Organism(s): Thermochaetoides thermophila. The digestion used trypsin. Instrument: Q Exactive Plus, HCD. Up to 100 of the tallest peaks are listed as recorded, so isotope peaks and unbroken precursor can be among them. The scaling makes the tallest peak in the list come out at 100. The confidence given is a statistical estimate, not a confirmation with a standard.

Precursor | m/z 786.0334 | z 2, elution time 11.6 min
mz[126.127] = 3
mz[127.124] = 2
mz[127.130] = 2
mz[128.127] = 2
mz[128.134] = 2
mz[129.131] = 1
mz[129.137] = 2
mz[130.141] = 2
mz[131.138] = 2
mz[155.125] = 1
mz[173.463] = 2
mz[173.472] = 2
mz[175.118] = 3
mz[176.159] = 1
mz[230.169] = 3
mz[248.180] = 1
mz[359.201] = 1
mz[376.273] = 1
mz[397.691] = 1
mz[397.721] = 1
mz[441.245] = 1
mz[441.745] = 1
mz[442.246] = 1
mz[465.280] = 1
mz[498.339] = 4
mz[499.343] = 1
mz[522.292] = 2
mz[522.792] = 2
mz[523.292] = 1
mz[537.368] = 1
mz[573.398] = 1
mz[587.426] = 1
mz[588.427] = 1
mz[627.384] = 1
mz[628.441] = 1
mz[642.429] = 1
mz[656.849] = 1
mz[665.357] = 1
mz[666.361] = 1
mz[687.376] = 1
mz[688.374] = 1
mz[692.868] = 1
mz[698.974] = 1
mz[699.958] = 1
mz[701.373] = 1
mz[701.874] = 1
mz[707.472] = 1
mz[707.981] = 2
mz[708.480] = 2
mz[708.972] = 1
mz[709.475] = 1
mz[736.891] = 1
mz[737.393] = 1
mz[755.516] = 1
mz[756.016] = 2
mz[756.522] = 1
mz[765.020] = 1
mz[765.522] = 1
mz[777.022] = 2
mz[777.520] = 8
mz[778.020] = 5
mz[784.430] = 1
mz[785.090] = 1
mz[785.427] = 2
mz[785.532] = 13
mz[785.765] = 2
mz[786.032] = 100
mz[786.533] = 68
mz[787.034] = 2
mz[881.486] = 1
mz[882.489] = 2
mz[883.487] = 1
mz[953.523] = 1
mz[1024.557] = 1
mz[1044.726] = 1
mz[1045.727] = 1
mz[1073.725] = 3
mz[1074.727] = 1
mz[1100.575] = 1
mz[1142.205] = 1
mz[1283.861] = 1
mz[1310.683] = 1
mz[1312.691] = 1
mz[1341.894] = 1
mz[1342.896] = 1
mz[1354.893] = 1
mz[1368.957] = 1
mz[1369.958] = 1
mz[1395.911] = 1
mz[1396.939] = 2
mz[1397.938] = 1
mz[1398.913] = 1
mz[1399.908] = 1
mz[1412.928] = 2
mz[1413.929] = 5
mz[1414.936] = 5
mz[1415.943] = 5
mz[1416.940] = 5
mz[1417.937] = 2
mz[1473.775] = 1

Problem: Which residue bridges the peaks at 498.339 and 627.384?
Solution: The difference is 129.045, which corresponds to glutamate (E), residue mass 129.043.

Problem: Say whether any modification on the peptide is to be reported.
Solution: Yes, modified as follows: a TMT 6/10/11-plex tag on the N-terminus, a TMT 6/10/11-plex tag on K1 and a TMT 6/10/11-plex tag on K2.

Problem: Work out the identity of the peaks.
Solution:
parent²⁺	786.032
parent²⁺ 13C	786.533
parent-NH3²⁺	777.520
parent-NH3²⁺ 13C	778.020
y4	498.339
cleaved tag	230.169
b3	1073.725
y1	175.118
tag reporter	126.127
parent²⁺ 13C2	787.034
tag reporter	129.137
tag reporter	127.130
tag reporter	127.124
tag reporter	130.141
tag reporter	131.138
tag reporter	128.134
tag reporter	128.127
parent-H2O²⁺	777.022
b6	1396.939
tag reporter	129.131
b6 13C	1397.938
b5²⁺	642.429
b3 13C	1074.727
b6²⁺	698.974
y4 13C	499.343
b1	587.426
b5	1283.861
b1 13C	588.427
a3	1045.727
y5	627.384
a6	1368.957
a6 13C	1369.958

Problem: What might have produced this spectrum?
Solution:
1. [+229.1629]-K[+229.1629]K[+229.1629]EPLLR (prob. 0.95)

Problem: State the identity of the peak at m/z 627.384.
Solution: m/z 627.384 is labelled y5, which refers to the last 5 residues (EPLLR), charge 1+.

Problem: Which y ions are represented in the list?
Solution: y1, y4 and y5.

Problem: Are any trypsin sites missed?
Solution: Uncut after K1 and K2; total 2.